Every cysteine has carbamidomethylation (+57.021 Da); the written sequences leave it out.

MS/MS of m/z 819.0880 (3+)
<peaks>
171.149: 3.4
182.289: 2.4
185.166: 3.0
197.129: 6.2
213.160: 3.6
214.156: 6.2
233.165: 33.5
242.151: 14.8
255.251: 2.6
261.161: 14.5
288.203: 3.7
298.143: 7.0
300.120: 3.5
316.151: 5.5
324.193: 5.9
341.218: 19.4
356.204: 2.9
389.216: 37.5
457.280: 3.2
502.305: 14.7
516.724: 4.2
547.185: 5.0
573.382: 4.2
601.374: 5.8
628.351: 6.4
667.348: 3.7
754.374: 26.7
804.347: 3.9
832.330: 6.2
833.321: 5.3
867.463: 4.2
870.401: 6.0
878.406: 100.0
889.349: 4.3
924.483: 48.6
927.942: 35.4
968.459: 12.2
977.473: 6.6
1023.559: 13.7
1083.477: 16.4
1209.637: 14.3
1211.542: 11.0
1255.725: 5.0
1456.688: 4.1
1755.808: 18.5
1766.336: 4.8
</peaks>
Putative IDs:
1. FLQLVVPSDSCWVGLSYDNKK - near certain, 99%
Chemical formula: C112H171N27O33S | Calculated monoisotopic mass: 2454.2253 Da | Explained intensity: 81% | Bond coverage: 12 of 20 | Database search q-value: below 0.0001 | Species: Mus musculus | Neutral mass: 2454.242 Da | Stretches of unproven order: F1-L2, P7-D9, S10-C11, Y17-K21
What each peak is: 185.166: internal-LV-CO, 197.129: internal-VP, 213.160: internal-LV, 214.156: internal-LQ-CO, 233.165: a2, 242.151: internal-LQ, 261.161: b2, 300.120: internal-PSD, 341.218: internal-QLV, 389.216: b3, 502.305: b4, 547.185: internal-PSDSC, 573.382: a5, 601.374: b5, 667.348: y5, 754.374: y6, 867.463: y7, 878.406: y15²⁺, 924.483: y8, 927.942: y16²⁺, 968.459: y17-H2O²⁺, 977.473: y17²⁺, 1023.559: y9, 1209.637: y10, 1456.688: y12, 1755.808: y15

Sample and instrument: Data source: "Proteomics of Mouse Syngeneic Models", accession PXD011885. The sample was obtained from Mus musculus. Digestion: trypsin. For these measurements the instrument was Q Exactive and fragmentation was done by HCD.